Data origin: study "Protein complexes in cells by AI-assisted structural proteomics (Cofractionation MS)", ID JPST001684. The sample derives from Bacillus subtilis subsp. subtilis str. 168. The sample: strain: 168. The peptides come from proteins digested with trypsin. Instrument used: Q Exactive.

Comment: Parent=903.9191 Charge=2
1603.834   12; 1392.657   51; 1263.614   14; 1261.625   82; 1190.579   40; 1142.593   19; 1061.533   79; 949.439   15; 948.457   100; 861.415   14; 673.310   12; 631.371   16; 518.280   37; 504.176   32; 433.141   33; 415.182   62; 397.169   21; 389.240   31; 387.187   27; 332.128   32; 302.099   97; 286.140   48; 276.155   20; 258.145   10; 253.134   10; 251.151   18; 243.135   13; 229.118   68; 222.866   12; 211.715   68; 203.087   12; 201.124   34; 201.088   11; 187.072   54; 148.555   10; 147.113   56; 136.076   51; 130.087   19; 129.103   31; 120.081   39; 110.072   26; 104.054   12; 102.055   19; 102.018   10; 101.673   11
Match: IDGEMAELSDDIELEK 0.99
Monoisotopic mass: 1805.8241 Da
Explained intensity: 76%
Cleavages seen: 13 of 15
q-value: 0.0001
Precursor neutral mass: 1805.824 Da
Order not fixed by the main ion series: I1-D2
What each peak is: 102.055 imm. E | 104.054 imm. M | 129.103 y1-H2O | 130.087 y1-NH3 | 147.113 y1 | 187.072 internal GE | 201.088 internal AE | 201.124 a2 | 203.087 internal MA | 229.118 b2 | 243.135 internal EL | 258.145 a3 | 276.155 y2 | 286.140 b3 | 302.099 internal DGE | 332.128 internal EMA | 387.187 a4 | 389.240 y3 | 397.169 b4-H2O | 415.182 b4 | 433.141 internal DGEM | 518.280 y4 | 631.371 y5 | 861.415 y7 | 948.457 y8 | 1061.533 y9 | 1190.579 y10 | 1261.625 y11 | 1392.657 y12